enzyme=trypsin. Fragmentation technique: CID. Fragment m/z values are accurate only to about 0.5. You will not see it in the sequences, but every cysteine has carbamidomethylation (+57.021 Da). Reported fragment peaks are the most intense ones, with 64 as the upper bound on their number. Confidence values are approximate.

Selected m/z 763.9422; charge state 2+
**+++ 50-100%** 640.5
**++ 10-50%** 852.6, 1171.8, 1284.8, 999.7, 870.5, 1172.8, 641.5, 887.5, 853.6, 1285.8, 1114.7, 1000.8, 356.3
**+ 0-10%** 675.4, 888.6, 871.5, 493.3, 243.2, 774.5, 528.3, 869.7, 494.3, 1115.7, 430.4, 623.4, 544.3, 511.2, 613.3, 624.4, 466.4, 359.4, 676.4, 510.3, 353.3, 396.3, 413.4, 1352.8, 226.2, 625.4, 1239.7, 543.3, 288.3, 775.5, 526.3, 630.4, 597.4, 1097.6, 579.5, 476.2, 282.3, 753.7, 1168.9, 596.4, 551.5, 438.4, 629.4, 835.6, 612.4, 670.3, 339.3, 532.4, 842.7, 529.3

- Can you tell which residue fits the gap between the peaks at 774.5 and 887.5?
  The spacing comes out at 113.0. That corresponds to leucine or isoleucine (L/I), residue mass 113.1.

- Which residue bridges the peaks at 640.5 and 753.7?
  The interval measures 113.2 and matches leucine or isoleucine (L/I), residue mass 113.1.

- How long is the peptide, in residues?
  Peptide length = 14 residues.

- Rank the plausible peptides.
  {"NQLGDFVLPIAAIR": "secure"}

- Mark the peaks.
  y6 640.5 | y8 852.6 | y11 1171.8 | y12 1284.8 | y9 999.7 | b8-NH3 870.5 | y11 13C 1172.8 | y6 13C 641.5 | b8 887.5 | y8 13C 853.6 | y12 13C 1285.8 | y10 1114.7 | y9 13C 1000.8 | b3 356.3 | b6 675.4 | b8 13C 888.6 | b8-NH3 13C 871.5 | b2 243.2 | b7 774.5 | b5 528.3 | b8-H2O 869.7 | y10 13C 1115.7 | y4 430.4 | y6-NH3 623.4 | b5-NH3 511.2 | y3 359.4 | b6 13C 676.4 | b5-H2O 510.3 | b4-NH3 396.3 | b13 1352.8 | b2-NH3 226.2 | b12 1239.7 | y5 543.3 | y2 288.3 | b7 13C 775.5 | b10 1097.6 | y7 753.7 | b3-NH3 339.3 | b5 13C 529.3

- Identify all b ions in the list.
  b2, b3, b5, b6, b7, b8, b10, b12 and b13.

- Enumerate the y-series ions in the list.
  y2, y3, y4, y5, y6, y7, y8, y9, y10, y11 and y12.

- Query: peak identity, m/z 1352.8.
  The signal at m/z 1352.8 is annotated b13: the first 13 residues (NQLGDFVLPIAAI), charge 1+.